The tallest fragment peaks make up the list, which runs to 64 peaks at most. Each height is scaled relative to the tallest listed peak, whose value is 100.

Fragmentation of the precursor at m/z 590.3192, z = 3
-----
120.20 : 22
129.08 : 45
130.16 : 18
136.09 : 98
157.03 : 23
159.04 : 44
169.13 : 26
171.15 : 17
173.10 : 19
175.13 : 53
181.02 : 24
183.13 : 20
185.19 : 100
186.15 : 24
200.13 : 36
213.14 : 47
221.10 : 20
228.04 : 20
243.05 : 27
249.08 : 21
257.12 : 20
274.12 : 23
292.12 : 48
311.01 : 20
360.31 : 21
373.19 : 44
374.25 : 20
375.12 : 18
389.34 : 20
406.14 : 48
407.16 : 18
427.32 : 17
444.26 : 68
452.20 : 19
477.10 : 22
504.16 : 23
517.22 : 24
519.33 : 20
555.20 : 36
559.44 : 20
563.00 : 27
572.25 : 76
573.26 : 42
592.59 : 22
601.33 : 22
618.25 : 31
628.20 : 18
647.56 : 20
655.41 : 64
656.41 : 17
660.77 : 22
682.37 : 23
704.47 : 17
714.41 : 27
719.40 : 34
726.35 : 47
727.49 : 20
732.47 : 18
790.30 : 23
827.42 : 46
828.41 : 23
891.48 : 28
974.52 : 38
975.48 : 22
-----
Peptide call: LVYQNIFTAM[Oxidation]QAVVR (prob. 99%)
Modified residues: oxidation on M10 | Calculated mass: 1767.9342 Da | Share of listed intensity explained: 38% | Bond coverage: 11 of 14 | Protein: Guanine nucleotide-binding protein subunit alpha-11 (Gna11, Q9JID2) | Location: 78-92 | Order not shown by the fragments: L1-V2, Y3-Q4, I6-F7
Ions assigned: 120.20 [imm. F], 136.09 [imm. Y], 175.13 [y1], 185.19 [a2], 213.14 [b2], 257.12 [y2-NH3], 274.12 [y2], 360.31 [y6(2+)], 373.19 [y3], 444.26 [y4], 504.16 [b4], 572.25 [y5], 601.33 [b5-NH3], 618.25 [b5], 714.41 [b6-NH3], 719.40 [y6], 790.30 [y7], 891.48 [y8]

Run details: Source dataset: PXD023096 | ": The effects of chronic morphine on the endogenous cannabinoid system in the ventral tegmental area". The sample was sourced from Rattus norvegicus. Conditions of this sample: strain: Sprague Dawley; material: ventral tegmental area tissue; extract: RIPA lysate, SDS-PAGE in-gel trypsin digest. The mass spectrometer used for acquisition was Orbitrap Fusion Lumos. Low-resolution MS/MS; allow 0.5 m/z on fragment masses.